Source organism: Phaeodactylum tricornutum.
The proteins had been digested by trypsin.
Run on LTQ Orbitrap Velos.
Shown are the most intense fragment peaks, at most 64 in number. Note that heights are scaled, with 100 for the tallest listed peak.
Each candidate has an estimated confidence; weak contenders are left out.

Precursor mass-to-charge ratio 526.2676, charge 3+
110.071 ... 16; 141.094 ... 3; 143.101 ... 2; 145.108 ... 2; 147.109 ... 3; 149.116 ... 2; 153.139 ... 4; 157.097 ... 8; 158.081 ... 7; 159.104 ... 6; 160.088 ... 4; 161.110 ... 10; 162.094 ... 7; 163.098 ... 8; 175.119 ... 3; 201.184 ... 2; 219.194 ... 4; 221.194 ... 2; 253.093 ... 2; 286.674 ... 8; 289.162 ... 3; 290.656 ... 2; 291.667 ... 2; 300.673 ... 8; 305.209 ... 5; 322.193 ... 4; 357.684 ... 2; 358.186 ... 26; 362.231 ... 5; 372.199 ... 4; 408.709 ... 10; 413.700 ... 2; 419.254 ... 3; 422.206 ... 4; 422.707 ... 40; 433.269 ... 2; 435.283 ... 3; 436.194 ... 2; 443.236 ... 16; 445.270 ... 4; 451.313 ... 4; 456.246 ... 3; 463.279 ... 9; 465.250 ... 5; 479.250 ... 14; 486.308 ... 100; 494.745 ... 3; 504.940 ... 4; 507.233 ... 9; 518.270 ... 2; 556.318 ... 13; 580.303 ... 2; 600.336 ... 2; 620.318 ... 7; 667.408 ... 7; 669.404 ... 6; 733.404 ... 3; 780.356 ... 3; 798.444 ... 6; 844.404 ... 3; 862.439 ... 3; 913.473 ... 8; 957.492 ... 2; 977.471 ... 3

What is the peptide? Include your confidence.
[+304.2054]-GTHDELIAM[+15.9949]GGR (confidence 90%)

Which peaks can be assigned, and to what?
m/z 110.07: imm. H
m/z 175.12: y(1)+
m/z 289.16: y(3)+
m/z 291.67: b(3)-H2O++
m/z 300.67: b(3)++
m/z 305.21: cleaved tag
m/z 358.19: b(4)++
m/z 362.23: b(1)+
m/z 372.20: y(4)-CH4SO+
m/z 413.70: b(5)-H2O++
m/z 422.71: b(5)++
m/z 435.28: a(2)+
m/z 436.19: y(4)+
m/z 443.24: y(5)-CH4SO+
m/z 445.27: b(2)-H2O+
m/z 463.28: b(2)+
m/z 479.25: b(6)++
m/z 504.94: p-CH4SO+++
m/z 507.23: y(5)+
m/z 556.32: y(6)-CH4SO+
m/z 600.34: b(3)+
m/z 620.32: y(6)+
m/z 669.40: y(7)-CH4SO+
m/z 733.40: y(7)+
m/z 798.44: y(8)-CH4SO+
m/z 844.40: b(5)+
m/z 862.44: y(8)+
m/z 913.47: y(9)-CH4SO+
m/z 957.49: b(6)+
m/z 977.47: y(9)+

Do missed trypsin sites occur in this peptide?
None present.